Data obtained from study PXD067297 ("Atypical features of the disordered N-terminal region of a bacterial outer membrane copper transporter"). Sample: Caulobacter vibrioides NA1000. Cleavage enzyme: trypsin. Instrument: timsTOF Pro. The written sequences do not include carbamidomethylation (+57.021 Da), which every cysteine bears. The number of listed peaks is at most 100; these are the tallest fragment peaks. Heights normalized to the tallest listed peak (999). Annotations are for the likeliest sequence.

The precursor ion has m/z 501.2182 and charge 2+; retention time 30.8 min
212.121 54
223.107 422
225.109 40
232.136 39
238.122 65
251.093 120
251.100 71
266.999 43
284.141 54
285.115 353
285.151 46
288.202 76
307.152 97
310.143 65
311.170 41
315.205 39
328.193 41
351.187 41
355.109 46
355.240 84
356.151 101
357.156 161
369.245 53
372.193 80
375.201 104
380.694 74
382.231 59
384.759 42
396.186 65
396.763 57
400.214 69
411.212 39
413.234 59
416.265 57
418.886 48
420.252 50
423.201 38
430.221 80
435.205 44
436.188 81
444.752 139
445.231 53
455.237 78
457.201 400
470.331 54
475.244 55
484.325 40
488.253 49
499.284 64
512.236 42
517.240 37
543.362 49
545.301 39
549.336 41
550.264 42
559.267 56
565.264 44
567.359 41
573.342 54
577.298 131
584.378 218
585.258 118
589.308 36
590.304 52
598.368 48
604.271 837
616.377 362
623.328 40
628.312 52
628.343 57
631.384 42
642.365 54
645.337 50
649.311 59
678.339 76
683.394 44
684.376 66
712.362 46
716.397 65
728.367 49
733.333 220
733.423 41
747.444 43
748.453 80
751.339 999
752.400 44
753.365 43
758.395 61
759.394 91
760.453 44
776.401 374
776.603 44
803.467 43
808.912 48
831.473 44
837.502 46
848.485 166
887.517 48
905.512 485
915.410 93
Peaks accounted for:
mz,ion
285.115,y2 +HE
356.151,y3 +A
457.201,y4 +T
604.271,y5 +F
751.339,y6 +F
251.100,b2 +SY
733.333,y6-H2O
223.107,a2
396.186,internal FFT
Leading candidate: SYFFTAHE (confident, 98%)
Calculated monoisotopic mass: 1000.4290 Da
Mass error: -7.2 ppm
Bonds covered: 5 of 7
Organism: Caulobacter vibrioides
Observed mass: 1000.422 Da